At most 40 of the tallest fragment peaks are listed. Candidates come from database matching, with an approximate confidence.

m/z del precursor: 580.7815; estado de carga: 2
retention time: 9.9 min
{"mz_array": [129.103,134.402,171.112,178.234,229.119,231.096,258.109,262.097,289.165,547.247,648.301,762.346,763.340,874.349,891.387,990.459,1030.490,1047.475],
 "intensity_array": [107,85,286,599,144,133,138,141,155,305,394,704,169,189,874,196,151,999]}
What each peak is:
mz,ion
289.165,y2+
547.247,y4+
648.301,y5+
762.346,y6+
891.387,y7+
990.459,y8+
1047.475,y9+
171.112,b2+
874.349,y7-NH3+
229.119,internal-VE
Putative IDs:
  IGVENTEENR [near certain]
Chemical formula: C46H77N15O20
Calculated mass: 1159.5469 Da
Bond coverage: 7 of 9
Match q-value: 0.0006
Termini: one end was not made by the enzyme

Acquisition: Sample from Pyropia haitanensis. The study asks how the intertidal red alga Neoporphyra haitanensis responds at the protein level to desiccation and rehydration cycling. Thalli were air-dried to set relative water contents and then rehydrated. These runs compare fully hydrated thalli with thalli dried to 5% relative water content, using label-free proteomics. The sample: material: thalli; treatment: desiccation to 5% relative water content. Protease used: trypsin. The instrument was Orbitrap Fusion Lumos, and the fragmentation method was HCD.